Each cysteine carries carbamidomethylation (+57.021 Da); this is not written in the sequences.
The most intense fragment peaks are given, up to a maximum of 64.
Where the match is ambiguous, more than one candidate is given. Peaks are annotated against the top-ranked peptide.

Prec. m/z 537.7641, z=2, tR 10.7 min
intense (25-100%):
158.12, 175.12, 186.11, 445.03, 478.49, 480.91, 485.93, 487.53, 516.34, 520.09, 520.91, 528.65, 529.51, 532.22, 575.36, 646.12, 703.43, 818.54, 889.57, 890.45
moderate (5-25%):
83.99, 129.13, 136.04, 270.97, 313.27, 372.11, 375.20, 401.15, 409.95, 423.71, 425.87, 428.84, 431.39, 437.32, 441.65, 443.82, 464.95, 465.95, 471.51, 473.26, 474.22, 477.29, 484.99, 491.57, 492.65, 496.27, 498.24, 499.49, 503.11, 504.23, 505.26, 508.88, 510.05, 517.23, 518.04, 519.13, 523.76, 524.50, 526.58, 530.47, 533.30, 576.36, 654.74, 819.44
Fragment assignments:
175.12  y1+
375.20  y3+
575.36  y5+
703.43  y6+
818.54  y7+
409.95  y7++
889.57  y8+
480.91  y9++
186.11  b2+
372.11  b4+
158.12  a2+
576.36  y5+ 13C
819.44  y7+ 13C
890.45  y8+ 13C
Match: NAADKAEAER
Est. probability: 0.99
Lower-ranked matches: none found
Chemical formula: C42H71N15O18; Calculated mass: 1073.5102 Da; Share of listed intensity explained: 26%; Bonds covered: 7 of 9; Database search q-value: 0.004; Protein match: GAP45 (TGME49_223940, S8GEQ1); Measured neutral mass: 1073.514 Da; Order taken from the database: A6-E7, A8-E9

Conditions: The sample was taken from Toxoplasma gondii. Enzyme: trypsin. Spectra from Orbitrap Eclipse. Fragments were measured at unit resolution, so match them within 0.5 m/z.